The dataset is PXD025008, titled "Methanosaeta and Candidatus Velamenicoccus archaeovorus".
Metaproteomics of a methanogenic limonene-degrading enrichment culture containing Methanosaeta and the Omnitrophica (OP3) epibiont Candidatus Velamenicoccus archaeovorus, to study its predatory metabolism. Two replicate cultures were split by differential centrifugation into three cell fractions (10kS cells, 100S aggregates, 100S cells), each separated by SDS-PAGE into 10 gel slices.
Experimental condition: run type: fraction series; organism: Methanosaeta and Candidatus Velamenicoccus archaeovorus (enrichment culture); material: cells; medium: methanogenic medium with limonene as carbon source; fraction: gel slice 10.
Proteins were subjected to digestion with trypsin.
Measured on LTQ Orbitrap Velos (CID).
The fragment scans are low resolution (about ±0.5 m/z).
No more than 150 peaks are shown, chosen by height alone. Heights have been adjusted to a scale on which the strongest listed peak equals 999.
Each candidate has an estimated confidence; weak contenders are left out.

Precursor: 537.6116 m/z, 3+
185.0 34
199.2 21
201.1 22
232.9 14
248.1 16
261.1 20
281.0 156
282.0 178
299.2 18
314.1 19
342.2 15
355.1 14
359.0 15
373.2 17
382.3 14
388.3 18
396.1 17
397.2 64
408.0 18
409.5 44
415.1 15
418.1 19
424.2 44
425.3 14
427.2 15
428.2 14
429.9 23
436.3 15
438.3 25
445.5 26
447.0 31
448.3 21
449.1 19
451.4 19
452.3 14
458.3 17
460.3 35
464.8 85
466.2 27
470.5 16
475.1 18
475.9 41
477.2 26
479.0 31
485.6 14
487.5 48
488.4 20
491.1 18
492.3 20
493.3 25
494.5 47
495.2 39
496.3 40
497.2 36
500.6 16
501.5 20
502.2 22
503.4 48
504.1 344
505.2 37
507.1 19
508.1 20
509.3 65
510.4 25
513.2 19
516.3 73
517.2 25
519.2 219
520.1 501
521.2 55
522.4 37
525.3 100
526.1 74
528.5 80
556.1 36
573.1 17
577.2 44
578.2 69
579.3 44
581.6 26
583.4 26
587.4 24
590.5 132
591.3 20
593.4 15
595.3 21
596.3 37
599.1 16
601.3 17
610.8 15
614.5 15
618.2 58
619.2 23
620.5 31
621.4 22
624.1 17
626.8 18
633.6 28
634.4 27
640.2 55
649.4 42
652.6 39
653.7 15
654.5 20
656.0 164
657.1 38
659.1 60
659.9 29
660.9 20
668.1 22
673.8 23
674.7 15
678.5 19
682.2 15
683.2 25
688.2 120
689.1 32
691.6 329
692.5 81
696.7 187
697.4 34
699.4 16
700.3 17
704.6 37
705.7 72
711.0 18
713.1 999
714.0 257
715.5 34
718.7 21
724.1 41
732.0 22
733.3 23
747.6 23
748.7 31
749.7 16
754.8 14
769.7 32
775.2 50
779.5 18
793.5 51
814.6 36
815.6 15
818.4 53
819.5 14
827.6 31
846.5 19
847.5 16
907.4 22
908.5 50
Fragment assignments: 519.2 [y(8)-H2O 2+], 590.5 [b(10) 2+], 528.5 [y(8) 2+], 818.4 [b(7)], 793.5 [y(6)], 908.5 [y(7)], 201.1 [b(2)], 595.3 [y(4)], 819.5 [b(7) M+1]
Peptide candidates:
1. SIINQFDPTYVWK (95%)
Calculated mass: 1609.8140 Da; Precursor mass error: -0.7 ppm; Share of listed intensity explained: 8%; Cleavages seen: 6 of 12; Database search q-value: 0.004